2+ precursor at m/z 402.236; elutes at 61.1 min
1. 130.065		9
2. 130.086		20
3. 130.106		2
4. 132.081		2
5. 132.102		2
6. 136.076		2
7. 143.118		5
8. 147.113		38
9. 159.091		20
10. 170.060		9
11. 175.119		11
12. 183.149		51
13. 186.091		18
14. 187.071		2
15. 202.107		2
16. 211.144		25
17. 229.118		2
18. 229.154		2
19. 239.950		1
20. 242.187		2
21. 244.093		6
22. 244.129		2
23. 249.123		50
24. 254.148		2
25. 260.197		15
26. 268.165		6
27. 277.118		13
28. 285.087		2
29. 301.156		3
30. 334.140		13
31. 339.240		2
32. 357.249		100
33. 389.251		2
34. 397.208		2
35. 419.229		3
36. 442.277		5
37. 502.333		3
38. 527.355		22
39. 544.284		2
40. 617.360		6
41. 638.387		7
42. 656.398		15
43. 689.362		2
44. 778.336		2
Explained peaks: 147.11 (y1 +K) | 260.20 (y2 +I) | 357.25 (y3 +P) | 527.36 (y5 +GI) | 656.40 (y6 +E) | 277.12 (b2 +FE) | 334.14 (b3 +G) | 130.09 (y1-17) | 242.19 (y2-18) | 339.24 (y3-18) | 638.39 (y6-18) | 249.12 (a2) | 183.15 (int IP-28) | 187.07 (int EG) | 211.14 (int IP) | 268.17 (int GIP) | 397.21 (int EGIP)
Plausible peptides: {"FEGIPIK": "firm, 99%"}
Modifications: none; Molecular formula: C39H62N8O10; Monoisotopic mass: 802.4589 Da; Explained intensity: 75%; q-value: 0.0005; Order not shown by the fragments: none

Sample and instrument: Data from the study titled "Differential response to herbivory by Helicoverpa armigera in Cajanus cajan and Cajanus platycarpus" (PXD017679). The biological material was derived from Cajanus cajan. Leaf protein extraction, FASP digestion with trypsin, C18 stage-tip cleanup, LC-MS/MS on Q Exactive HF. Experimental condition: material: leaf. Proteins were digested with trypsin. Acquisition was done on Q Exactive HF.